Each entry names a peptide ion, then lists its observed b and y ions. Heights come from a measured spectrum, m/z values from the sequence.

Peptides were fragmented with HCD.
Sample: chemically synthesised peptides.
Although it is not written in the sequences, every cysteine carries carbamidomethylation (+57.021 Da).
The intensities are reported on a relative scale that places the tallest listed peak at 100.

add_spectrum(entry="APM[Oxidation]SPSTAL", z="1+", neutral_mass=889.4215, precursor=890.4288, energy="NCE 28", peak_list=[
    (169.097,6,"b2"),
    (304.187,4,"y3"),
    (316.133,10,"b3"),
    (391.219,1,"y4"),
    (403.165,49,"b4"),
    (488.271,100,"y5"),
    (500.217,8,"b5"),
    (575.304,34,"y6"),
    (587.249,14,"b6"),
    (688.297,26,"b7"),
    (722.339,7,"y7"),
    (759.334,48,"b8"),
    (819.392,31,"y8")
])

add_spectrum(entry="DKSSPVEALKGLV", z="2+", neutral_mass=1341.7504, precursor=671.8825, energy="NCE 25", peak_list=[
    (118.086,3,"y1"),
    (231.170,4,"y2"),
    (244.129,39,"b2"),
    (288.192,7,"y3"),
    (331.161,23,"b3"),
    (407.701,1,"b8^2+"),
    (416.287,24,"y4"),
    (418.193,36,"b4"),
    (463.289,4,"y9^2+"),
    (506.806,2,"y10^2+"),
    (528.290,4,"b10^2+"),
    (529.371,11,"y5"),
    (556.801,23,"b11^2+"),
    (600.408,13,"y6"),
    (613.343,100,"b12^2+"),
    (614.369,30,"y12^2+"),
    (729.451,11,"y7"),
    (743.357,13,"b7"),
    (814.394,11,"b8"),
    (828.519,3,"y8"),
    (925.572,50,"y9"),
    (927.478,28,"b9"),
    (1012.604,20,"y10"),
    (1055.573,14,"b10"),
    (1099.636,37,"y11"),
    (1112.595,4,"b11")
])

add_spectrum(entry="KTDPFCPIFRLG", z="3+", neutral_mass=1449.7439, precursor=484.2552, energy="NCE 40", peak_list=[
    (173.092,1,"b3^2+"),
    (189.123,9,"y2"),
    (230.150,4,"b2"),
    (295.153,1,"b5^2+"),
    (345.177,30,"b3"),
    (345.224,7,"y3"),
    (351.719,8,"y6^2+"),
    (375.168,1,"b6^2+"),
    (431.734,1,"y7^2+"),
    (442.230,29,"b4"),
    (492.293,56,"y4"),
    (589.298,25,"b5"),
    (605.377,28,"y5"),
    (702.430,100,"y6"),
    (749.329,6,"b6"),
    (862.460,5,"y7")
])

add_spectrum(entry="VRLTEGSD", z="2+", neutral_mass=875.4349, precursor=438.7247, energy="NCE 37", peak_list=[
    (134.045,100,"y1"),
    (221.077,42,"y2"),
    (256.177,31,"b2"),
    (278.098,1,"y3"),
    (369.261,7,"b3"),
    (470.309,23,"b4"),
    (599.351,52,"b5"),
    (656.373,60,"b6"),
    (743.405,11,"b7"),
    (777.374,3,"y7")
])

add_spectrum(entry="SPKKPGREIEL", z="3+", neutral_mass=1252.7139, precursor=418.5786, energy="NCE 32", peak_list=[
    (132.102,83,"y1"),
    (157.097,44,"b3^2+"),
    (185.092,30,"b2"),
    (221.145,1,"b4^2+"),
    (261.145,2,"y2"),
    (313.187,20,"b3"),
    (374.229,2,"y3"),
    (376.232,4,"b7^2+"),
    (407.227,5,"y7^2+"),
    (440.754,42,"b8^2+"),
    (471.274,6,"y8^2+"),
    (497.296,54,"b9^2+"),
    (535.322,8,"y9^2+"),
    (561.817,100,"b10^2+"),
    (583.848,11,"y10^2+"),
    (659.372,1,"y5"),
    (716.394,4,"y6"),
    (813.446,32,"y7"),
    (880.500,2,"b8"),
    (941.541,5,"y8"),
    (993.584,1,"b9"),
    (1069.636,1,"y9")
])

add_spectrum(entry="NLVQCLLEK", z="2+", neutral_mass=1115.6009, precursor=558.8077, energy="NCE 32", peak_list=[
    (147.113,8,"y1"),
    (228.134,74,"b2"),
    (276.155,12,"y2"),
    (327.203,30,"b3"),
    (389.239,15,"y3"),
    (395.710,3,"y6^2+"),
    (445.244,4,"y7^2+"),
    (455.261,1,"b4"),
    (501.786,1,"y8^2+"),
    (502.324,11,"y4"),
    (662.354,33,"y5"),
    (728.376,1,"b6"),
    (790.413,63,"y6"),
    (841.460,1,"b7"),
    (889.481,100,"y7"),
    (1002.565,3,"y8")
])

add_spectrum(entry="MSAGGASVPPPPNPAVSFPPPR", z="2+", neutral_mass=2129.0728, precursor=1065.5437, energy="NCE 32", peak_list=[
    (175.119,1,"y1"),
    (219.080,1,"b2"),
    (272.172,1,"y2"),
    (290.117,1,"b3"),
    (347.138,1,"b4"),
    (369.224,2,"y3"),
    (404.160,2,"b5"),
    (466.277,12,"y4"),
    (475.197,3,"b6"),
    (562.229,3,"b7"),
    (589.819,2,"y11^2+"),
    (613.346,2,"y5"),
    (638.346,50,"y12^2+"),
    (661.297,3,"b8"),
    (686.872,25,"y13^2+"),
    (700.378,4,"y6"),
    (735.399,70,"y14^2+"),
    (758.350,1,"b9"),
    (799.446,1,"y7"),
    (855.403,1,"b10"),
    (870.483,1,"y8"),
    (967.536,8,"y9"),
    (1081.579,1,"y10"),
    (1178.632,5,"y11"),
    (1275.684,13,"y12"),
    (1372.737,12,"y13"),
    (1469.790,100,"y14"),
    (1568.858,2,"y15"),
    (1655.890,2,"y16")
])

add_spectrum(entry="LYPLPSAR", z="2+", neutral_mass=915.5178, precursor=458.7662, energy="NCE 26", peak_list=[
    (175.119,1,"y1"),
    (215.624,5,"y4^2+"),
    (272.166,1,"y5^2+"),
    (277.155,12,"b2"),
    (320.692,42,"y6^2+"),
    (333.188,1,"y3"),
    (374.207,2,"b3"),
    (402.224,4,"y7^2+"),
    (430.241,70,"y4"),
    (543.325,6,"y5"),
    (640.378,100,"y6"),
    (803.441,1,"y7")
])

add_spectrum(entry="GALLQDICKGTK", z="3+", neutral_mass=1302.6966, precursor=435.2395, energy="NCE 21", peak_list=[
    (129.066,9,"b2"),
    (242.150,13,"b3"),
    (305.182,1,"y3"),
    (353.699,2,"y6^2+"),
    (355.234,2,"b4"),
    (411.213,4,"y7^2+"),
    (433.277,1,"y4"),
    (475.242,36,"y8^2+"),
    (531.784,94,"y9^2+"),
    (588.326,100,"y10^2+"),
    (593.308,4,"y5"),
    (623.845,1,"y11^2+"),
    (706.392,2,"y6"),
    (821.419,7,"y7"),
    (949.477,3,"y8")
])

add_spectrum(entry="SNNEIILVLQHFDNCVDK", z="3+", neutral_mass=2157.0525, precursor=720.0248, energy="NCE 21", peak_list=[
    (147.113,3,"y1"),
    (202.082,33,"b2"),
    (316.125,6,"b3"),
    (445.168,28,"b4"),
    (517.722,3,"y8^2+"),
    (558.252,15,"b5"),
    (581.751,2,"y9^2+"),
    (635.282,1,"y5"),
    (638.293,23,"y10^2+"),
    (687.827,22,"y11^2+"),
    (744.369,54,"y12^2+"),
    (784.420,3,"b7"),
    (800.911,100,"y13^2+"),
    (857.453,80,"y14^2+"),
    (883.488,3,"b8"),
    (897.377,2,"y7"),
    (921.975,30,"y15^2+"),
    (978.996,58,"y16^2+"),
    (1006.481,2,"b17^2+"),
    (1034.436,3,"y8")
])

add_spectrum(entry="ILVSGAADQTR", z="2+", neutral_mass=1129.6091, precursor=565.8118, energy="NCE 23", peak_list=[
    (175.119,1,"y1"),
    (227.175,96,"b2"),
    (276.167,2,"y2"),
    (326.244,26,"b3"),
    (359.678,1,"y7^2+"),
    (403.194,4,"y8^2+"),
    (404.225,4,"y3"),
    (413.276,9,"b4"),
    (452.728,37,"y9^2+"),
    (470.297,3,"b5"),
    (509.270,8,"y10^2+"),
    (519.252,9,"y4"),
    (541.334,5,"b6"),
    (590.289,18,"y5"),
    (612.372,3,"b7"),
    (661.326,12,"y6"),
    (718.348,39,"y7"),
    (727.398,1,"b8"),
    (805.380,100,"y8"),
    (855.457,1,"b9"),
    (904.448,96,"y9"),
    (956.505,1,"b10"),
    (1017.532,6,"y10")
])

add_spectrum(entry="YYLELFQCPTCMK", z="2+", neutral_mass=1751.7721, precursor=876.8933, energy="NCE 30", peak_list=[
    (147.113,11,"y1"),
    (278.153,8,"y2"),
    (327.134,71,"b2"),
    (438.184,14,"y3"),
    (440.218,11,"b3"),
    (569.261,28,"b4"),
    (636.284,66,"y5"),
    (796.315,58,"y6"),
    (924.374,34,"y7"),
    (1071.442,100,"y8"),
    (1184.526,44,"y9"),
    (1313.569,36,"y10"),
    (1426.653,12,"y11")
])

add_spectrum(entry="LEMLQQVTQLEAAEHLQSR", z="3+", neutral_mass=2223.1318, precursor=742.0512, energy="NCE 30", peak_list=[
    (175.119,5,"y1"),
    (243.134,100,"b2"),
    (262.151,9,"y2"),
    (320.680,3,"y5^2+"),
    (374.174,35,"b3"),
    (390.210,15,"y3"),
    (420.720,2,"y7^2+"),
    (456.238,5,"y8^2+"),
    (487.258,6,"b4"),
    (503.294,15,"y4"),
    (520.760,5,"y9^2+"),
    (577.302,11,"y10^2+"),
    (615.317,5,"b5"),
    (640.353,23,"y5"),
    (641.331,10,"y11^2+"),
    (691.855,34,"y12^2+"),
    (741.389,26,"y13^2+"),
    (743.376,4,"b6"),
    (769.395,18,"y6"),
    (805.418,24,"y14^2+"),
    (840.432,28,"y7"),
    (842.444,3,"b7"),
    (861.430,23,"b15^2+"),
    (869.448,22,"y15^2+"),
    (911.469,33,"y8"),
    (925.990,17,"y16^2+"),
    (991.510,13,"y17^2+"),
    (1040.512,36,"y9"),
    (1056.031,3,"y18^2+"),
    (1153.596,24,"y10"),
    (1281.655,11,"y11"),
    (1382.702,23,"y12"),
    (1384.714,3,"b12"),
    (1481.771,7,"y13"),
    (1609.829,1,"y14")
])

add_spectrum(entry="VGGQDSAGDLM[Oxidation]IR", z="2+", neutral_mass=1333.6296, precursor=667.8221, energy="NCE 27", peak_list=[
    (157.097,11,"b2"),
    (175.119,13,"y1"),
    (214.119,6,"b3"),
    (288.203,10,"y2"),
    (342.177,22,"b4"),
    (435.238,16,"y3"),
    (457.204,28,"b5"),
    (544.236,6,"b6"),
    (548.323,25,"y4"),
    (561.266,9,"y10^2+"),
    (589.777,13,"y11^2+"),
    (615.273,9,"b7"),
    (618.288,22,"y12^2+"),
    (663.349,15,"y5"),
    (672.295,3,"b8"),
    (720.371,100,"y6"),
    (787.322,4,"b9"),
    (791.408,62,"y7"),
    (878.440,73,"y8"),
    (993.467,81,"y9"),
    (1047.441,2,"b11"),
    (1121.526,3,"y10"),
    (1160.525,3,"b12"),
    (1178.547,7,"y11"),
    (1235.568,11,"y12")
])